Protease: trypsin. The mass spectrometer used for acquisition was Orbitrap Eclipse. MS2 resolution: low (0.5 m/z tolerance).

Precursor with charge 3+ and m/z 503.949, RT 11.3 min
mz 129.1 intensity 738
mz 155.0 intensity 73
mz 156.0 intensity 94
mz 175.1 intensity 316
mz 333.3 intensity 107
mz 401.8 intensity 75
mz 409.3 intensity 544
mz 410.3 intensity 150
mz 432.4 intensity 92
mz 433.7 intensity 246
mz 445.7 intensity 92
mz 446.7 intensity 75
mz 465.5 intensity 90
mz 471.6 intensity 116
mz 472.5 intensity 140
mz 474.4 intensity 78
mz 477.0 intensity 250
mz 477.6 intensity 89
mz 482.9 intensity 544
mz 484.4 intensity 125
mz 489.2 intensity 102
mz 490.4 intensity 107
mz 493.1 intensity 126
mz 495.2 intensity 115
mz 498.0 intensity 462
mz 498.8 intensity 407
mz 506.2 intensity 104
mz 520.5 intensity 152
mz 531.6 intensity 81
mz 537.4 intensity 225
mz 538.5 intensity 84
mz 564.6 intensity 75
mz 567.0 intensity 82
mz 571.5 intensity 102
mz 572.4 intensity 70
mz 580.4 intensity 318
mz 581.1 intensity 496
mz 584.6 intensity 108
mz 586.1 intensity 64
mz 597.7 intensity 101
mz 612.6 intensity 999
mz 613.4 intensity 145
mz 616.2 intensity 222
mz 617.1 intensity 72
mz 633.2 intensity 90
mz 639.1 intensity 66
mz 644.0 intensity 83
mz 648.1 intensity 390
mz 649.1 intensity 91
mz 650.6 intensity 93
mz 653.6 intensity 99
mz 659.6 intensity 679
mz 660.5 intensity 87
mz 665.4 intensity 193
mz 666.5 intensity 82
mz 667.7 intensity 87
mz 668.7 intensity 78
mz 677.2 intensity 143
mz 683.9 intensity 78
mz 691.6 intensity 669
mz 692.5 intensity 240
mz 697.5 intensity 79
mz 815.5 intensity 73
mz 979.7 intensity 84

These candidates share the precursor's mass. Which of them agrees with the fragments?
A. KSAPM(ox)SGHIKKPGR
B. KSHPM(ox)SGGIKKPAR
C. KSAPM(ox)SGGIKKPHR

Selected: C, KSAPM(ox)SGGIKKPHR. Matched b and y ions stand at 9 for A, 10 for B and 13 for C.

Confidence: almost certain
Peak assignments:
| m/z | ion |
|---|---|
| 175.1 | y1 |
| 409.3 | y3 |
| 537.4 | y4 |
| 665.4 | y5 |
| 333.3 | y5^2 |
| 979.7 | y9 |
| 490.4 | y9^2 |
| 612.6 | y11^2 |
| 648.1 | y12^2 |
| 432.4 | y12^3 |
| 691.6 | y13^2 |
| 639.1 | y12-H2O^2 |
| 659.6 | b13-H2O^2 |
| 498.0 | parent-H2O^3 |
| 410.3 | y3 isotope |
| 538.5 | y4 isotope |
| 666.5 | y5 isotope |